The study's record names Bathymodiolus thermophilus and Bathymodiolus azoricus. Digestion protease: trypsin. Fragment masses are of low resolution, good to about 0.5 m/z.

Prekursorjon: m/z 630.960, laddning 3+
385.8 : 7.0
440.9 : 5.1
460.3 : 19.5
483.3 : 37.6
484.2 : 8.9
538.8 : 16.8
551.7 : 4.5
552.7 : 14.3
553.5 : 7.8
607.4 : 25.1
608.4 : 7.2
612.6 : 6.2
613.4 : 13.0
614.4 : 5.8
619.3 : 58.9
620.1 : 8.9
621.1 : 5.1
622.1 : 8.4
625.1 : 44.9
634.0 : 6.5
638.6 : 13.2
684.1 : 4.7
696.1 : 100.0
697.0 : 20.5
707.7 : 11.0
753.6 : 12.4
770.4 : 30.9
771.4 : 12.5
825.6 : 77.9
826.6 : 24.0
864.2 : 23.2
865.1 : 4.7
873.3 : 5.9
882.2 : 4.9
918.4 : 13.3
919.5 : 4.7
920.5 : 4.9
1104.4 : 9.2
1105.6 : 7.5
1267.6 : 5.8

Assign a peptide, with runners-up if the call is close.
QLGSDDRYWYFPTDK
Match probability: 0.99
Not ruled out: -

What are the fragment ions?
385.8: y6(2+), 460.3: y4, 483.3: b5-H2O, 484.2: b5-H2O M+1, 552.7: b9-H2O(2+) or b9-NH3(2+), 607.4: y5, 608.4: y5 M+1, 625.1: precursor-H2O(3+), 634.0: b10-H2O(2+), 638.6: y9(2+), 696.1: y10(2+), 753.6: y11(2+), 770.4: y6, 771.4: y6 M+1, 825.6: y13(2+), 864.2: b14-H2O(2+), 882.2: y14(2+), 918.4: b8-NH3, 919.5: b8-NH3 M+1, 1267.6: b10-NH3

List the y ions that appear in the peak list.
y4, y5, y6, y9, y10, y11, y13 and y14.